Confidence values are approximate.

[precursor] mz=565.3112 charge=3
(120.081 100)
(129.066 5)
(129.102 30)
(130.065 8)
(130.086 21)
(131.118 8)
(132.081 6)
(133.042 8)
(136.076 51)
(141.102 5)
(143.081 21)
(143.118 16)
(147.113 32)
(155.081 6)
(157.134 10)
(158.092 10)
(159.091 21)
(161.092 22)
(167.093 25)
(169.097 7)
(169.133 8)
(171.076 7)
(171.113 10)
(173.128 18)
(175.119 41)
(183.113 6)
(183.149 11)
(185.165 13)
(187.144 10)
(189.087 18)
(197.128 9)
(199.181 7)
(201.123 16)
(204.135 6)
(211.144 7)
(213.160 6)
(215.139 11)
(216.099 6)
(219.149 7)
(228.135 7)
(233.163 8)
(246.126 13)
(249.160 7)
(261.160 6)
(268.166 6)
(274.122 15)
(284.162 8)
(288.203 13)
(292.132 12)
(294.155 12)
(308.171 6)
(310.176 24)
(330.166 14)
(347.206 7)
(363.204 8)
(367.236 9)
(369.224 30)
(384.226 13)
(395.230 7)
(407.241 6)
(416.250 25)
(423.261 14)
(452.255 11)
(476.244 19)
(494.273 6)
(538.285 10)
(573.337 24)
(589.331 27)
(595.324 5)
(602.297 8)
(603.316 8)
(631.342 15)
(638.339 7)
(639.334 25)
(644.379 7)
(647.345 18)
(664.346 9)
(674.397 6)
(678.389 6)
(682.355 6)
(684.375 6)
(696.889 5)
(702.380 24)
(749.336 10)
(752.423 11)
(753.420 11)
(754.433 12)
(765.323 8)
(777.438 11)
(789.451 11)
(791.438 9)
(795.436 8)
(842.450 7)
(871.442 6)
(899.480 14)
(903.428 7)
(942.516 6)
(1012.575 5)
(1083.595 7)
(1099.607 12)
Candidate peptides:
* STLVH[Carbamidomethyl]SLFLTDLYK	highly likely, 90%
Modifications: carbamidomethylation on H5
Bonds covered: 12 of 13
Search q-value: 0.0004
Precursor neutral mass: 1692.912 Da
Residues whose order the peaks leave open: S1-T2
Peak labels: [(120.081, "immonium F"), (129.102, "y1-H2O"), (130.086, "y1-NH3"), (136.076, "immonium Y"), (147.113, "y1"), (161.092, "a2"), (171.076, "b2-H2O"), (189.087, "b2"), (284.162, "b3-H2O"), (310.176, "y2"), (330.166, "int(LTD)"), (407.241, "int(LVH[Carbamidomethyl])"), (423.261, "y3"), (494.273, "int(LVH[Carbamidomethyl]S)"), (538.285, "y4"), (595.324, "b5"), (638.339, "y10-H2O 2+"), (639.334, "y5"), (647.345, "y10 2+"), (664.346, "b6-H2O"), (682.355, "b6"), (696.889, "y11 2+"), (752.423, "y6"), (753.420, "y12 2+"), (777.438, "b7-H2O"), (795.436, "b7"), (899.480, "y7"), (942.516, "b8"), (1012.575, "y8"), (1099.607, "y9")]

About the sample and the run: The sample was obtained from Mus musculus. Conditions of this sample: genotype: wild type. Enzymatic digestion was performed using trypsin. Data were collected with HCD fragmentation on Q Exactive Plus.